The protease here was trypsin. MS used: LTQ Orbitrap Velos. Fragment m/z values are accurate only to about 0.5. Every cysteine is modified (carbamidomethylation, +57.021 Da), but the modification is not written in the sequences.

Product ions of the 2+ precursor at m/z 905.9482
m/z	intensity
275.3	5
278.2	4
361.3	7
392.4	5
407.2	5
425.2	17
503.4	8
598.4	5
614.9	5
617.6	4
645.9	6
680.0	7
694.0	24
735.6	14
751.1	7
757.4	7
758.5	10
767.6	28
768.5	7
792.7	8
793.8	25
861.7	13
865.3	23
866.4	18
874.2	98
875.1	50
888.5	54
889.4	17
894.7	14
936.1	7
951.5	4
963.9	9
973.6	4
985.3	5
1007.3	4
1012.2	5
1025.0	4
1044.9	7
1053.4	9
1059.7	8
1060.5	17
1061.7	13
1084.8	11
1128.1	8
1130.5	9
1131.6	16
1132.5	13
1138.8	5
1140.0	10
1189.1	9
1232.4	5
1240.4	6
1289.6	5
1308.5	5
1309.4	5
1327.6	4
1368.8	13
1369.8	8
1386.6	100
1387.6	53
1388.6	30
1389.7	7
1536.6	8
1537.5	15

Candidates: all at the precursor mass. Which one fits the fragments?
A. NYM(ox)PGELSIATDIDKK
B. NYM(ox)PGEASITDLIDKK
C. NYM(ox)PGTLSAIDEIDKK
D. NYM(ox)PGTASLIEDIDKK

D fits best.

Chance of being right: 0.99
Fragment assignments:
| m/z | ion |
|---|---|
| 1386.6 | y13+ |
| 1387.6 | y13+ isotope |
| 767.6 | y14++ |
| 694.0 | y13++ |
| 425.2 | b3+ |
| 1060.5 | y9+ |
| 1131.6 | y10+ |
| 1368.8 | y13-H2O+ |
| 1132.5 | y10+ isotope |
| 758.5 | y14-H2O++ |
| 503.4 | y4+ |
| 1369.8 | y13-H2O+ isotope |
| 1536.6 | b14+ |
| 751.1 | b7+ |
| 407.2 | b3-H2O+ |
| 275.3 | y2+ |
| 1289.6 | y12+ |
| 1308.5 | b12+ |
| 1309.4 | b12+ isotope |
| 973.6 | y8+ |
| 951.5 | b9+ |
| 278.2 | b2+ |